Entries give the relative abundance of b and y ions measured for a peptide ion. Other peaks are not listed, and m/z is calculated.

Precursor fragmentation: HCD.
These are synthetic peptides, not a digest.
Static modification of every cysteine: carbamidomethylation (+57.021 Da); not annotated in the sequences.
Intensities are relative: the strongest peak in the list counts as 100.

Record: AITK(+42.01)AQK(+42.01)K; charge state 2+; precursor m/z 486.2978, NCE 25
(147.11,8) (y1)
(185.13,36) (b2)
(286.18,8) (b3)
(317.22,8) (y2)
(343.71,4) (y5^2)
(394.24,93) (y6^2)
(445.28,10) (y3)
(450.78,9) (y7^2)
(456.28,3) (b4)
(516.31,39) (y4)
(527.32,4) (b5)
(655.38,1) (b6)
(686.42,25) (y5)
(787.47,100) (y6)
(825.48,4) (b7)

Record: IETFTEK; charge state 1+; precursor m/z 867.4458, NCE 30
(147.11,22) (y1)
(243.13,45) (b2)
(276.16,28) (y2)
(344.18,61) (b3)
(377.20,100) (y3)
(524.27,55) (y4)
(592.30,9) (b5)
(625.32,94) (y5)
(754.36,29) (y6)

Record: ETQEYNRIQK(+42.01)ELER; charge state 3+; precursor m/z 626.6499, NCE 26
(175.12,4) (y1)
(231.10,4) (b2)
(304.16,1) (y2)
(358.70,3) (y5^2)
(359.16,1) (b3)
(417.25,7) (y3)
(422.73,2) (y6^2)
(479.27,1) (y7^2)
(546.29,11) (y4)
(557.32,15) (y8^2)
(614.34,61) (y9^2)
(695.88,100) (y10^2)
(716.39,18) (y5)
(760.40,100) (y11^2)
(824.43,58) (y12^2)
(844.45,11) (y6)
(874.95,5) (y13^2)
(957.54,4) (y7)

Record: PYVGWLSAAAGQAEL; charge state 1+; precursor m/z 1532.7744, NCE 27
(360.19,22) (b3)
(417.21,9) (b4)
(588.30,16) (y6)
(603.29,34) (b5)
(659.34,14) (y7)
(716.38,80) (b6)
(730.37,6) (y8)
(803.41,48) (b7)
(817.41,28) (y9)
(874.45,56) (b8)
(930.49,23) (y10)
(945.48,93) (b9)
(1016.52,100) (b10)
(1073.54,27) (b11)
(1116.57,13) (y11)
(1173.59,30) (y12)
(1201.60,78) (b12)
(1272.64,67) (b13)
(1401.68,66) (b14)

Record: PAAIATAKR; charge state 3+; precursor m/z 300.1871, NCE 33
(169.10,39) (b2)
(175.12,82) (y1)
(187.63,3) (y3^2)
(238.15,7) (y4^2)
(240.13,70) (b3)
(273.67,6) (y5^2)
(303.21,24) (y2)
(330.21,4) (y6^2)
(353.22,16) (b4)
(374.25,43) (y3)
(424.26,2) (b5)
(475.30,51) (y4)
(546.34,100) (y5)
(659.42,21) (y6)
(730.46,3) (y7)